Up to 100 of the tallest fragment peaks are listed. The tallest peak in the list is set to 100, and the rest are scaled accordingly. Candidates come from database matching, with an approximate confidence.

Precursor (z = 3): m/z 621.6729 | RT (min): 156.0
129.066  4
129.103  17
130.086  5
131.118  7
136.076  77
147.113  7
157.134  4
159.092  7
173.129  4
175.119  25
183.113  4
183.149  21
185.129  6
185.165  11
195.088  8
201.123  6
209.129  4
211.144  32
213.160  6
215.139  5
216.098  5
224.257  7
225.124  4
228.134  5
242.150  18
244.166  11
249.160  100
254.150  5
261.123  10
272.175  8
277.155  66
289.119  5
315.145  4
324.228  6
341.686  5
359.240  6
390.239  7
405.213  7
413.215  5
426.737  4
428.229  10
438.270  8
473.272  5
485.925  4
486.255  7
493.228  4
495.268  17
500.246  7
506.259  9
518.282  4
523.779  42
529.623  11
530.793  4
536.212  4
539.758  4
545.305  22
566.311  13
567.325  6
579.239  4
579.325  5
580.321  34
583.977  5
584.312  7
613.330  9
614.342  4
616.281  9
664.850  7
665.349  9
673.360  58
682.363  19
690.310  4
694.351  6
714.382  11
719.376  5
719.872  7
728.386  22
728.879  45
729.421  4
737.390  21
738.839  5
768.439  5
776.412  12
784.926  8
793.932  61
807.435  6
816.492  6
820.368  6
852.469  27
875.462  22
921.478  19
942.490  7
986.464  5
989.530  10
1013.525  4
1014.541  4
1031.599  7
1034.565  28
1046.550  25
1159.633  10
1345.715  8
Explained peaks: {"y1 +R": 175.12, "y3 +IA": 359.24, "y5 +GE": 545.31, "y6 +H": 682.36, "y6^2": 341.69, "y8 +GL": 852.47, "y8^2": 426.74, "y9 +H": 989.53, "y9^2": 495.27, "y10 +G": 1046.55, "y10^2": 523.78, "y11 +L": 1159.63, "y11^2": 580.32, "y12 +W": 1345.72, "y12^2": 673.36, "y13^2 +Q": 737.39, "y14^2 +L": 793.93, "y14^3": 529.62, "y15^2 +Y": 875.46, "y15^3": 583.98, "b2 +IY": 277.16, "b3 +L": 390.24, "y12-NH3^2": 664.85, "y13-H2O^2": 728.39, "y13-NH3^2": 728.88, "y14-H2O^2": 784.93, "a2": 249.16, "internal IA-CO": 157.13, "internal IA": 185.13, "internal GH": 195.09, "internal LQ": 242.15, "internal QW": 315.15, "internal YLQ": 405.21, "internal LQW": 428.23, "immonium Y": 136.08, "immonium W": 159.09, "y15^3+i": 584.31, "y12-NH3^2+i": 665.35}
Candidates:
1. IYLQWLGHGLHGEIAR, probability 99%
Elemental formula: C87H131N25O21 | Theoretical neutral mass: 1861.9951 Da | Error: +0.9 ppm | Matched intensity: 64% | Bond coverage: 12 of 15 | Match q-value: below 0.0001 | Source protein: E3 ubiquitin-protein ligase UBR1 (Ubr1, Q9VX91) | Protein positions: 1793-1808 | Protein's organism: Drosophila melanogaster | Residues the ladder does not order: G9-L10, G12-E13, I14-A15

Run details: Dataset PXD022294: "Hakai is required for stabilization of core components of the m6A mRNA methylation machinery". Biological source: Drosophila melanogaster. The sample: strain: S2R+; material: cells; genotype: control knockdown (lacZ dsRNA). Protein cleavage by trypsin. Acquired on Q Exactive Plus with HCD.